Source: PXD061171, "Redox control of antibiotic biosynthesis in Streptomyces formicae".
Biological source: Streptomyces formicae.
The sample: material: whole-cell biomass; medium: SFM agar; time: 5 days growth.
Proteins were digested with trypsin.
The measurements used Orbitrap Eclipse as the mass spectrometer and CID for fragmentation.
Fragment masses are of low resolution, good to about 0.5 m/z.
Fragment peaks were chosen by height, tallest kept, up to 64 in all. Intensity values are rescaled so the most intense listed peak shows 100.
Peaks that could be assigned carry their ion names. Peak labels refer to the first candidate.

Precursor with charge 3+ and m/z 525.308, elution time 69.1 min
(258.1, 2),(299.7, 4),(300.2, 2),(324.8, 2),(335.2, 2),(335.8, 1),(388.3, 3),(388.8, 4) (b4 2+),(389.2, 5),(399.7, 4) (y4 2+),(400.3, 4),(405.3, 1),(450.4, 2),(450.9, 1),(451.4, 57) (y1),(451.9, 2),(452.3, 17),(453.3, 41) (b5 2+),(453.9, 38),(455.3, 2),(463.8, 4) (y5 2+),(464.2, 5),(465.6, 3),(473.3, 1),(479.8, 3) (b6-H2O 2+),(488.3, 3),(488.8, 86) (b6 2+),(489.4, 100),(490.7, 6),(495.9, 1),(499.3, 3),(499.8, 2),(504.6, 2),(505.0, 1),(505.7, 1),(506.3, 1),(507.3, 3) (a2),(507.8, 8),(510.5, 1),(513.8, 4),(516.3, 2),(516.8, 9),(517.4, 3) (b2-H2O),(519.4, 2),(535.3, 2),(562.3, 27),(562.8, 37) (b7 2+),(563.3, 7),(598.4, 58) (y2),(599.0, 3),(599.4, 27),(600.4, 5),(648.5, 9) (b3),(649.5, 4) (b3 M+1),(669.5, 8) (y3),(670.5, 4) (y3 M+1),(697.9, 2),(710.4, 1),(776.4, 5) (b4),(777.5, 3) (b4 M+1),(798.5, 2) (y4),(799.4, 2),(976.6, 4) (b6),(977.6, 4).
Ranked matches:
* (tmtpro)-ETIQEAFK(tmtpro) (99%)
Elemental formula: C59[13C]14H118N12[15N]4O21
Backbone bonds with an ion: 5 of 7
Protein: Alkyl hydroperoxide reductase AhpD (ahpD, A0A291QFF7)
Location: 150-157
Taxon: Streptomyces formicae
Precursor neutral mass: 1572.902 Da
Order not shown by the fragments: E1-I3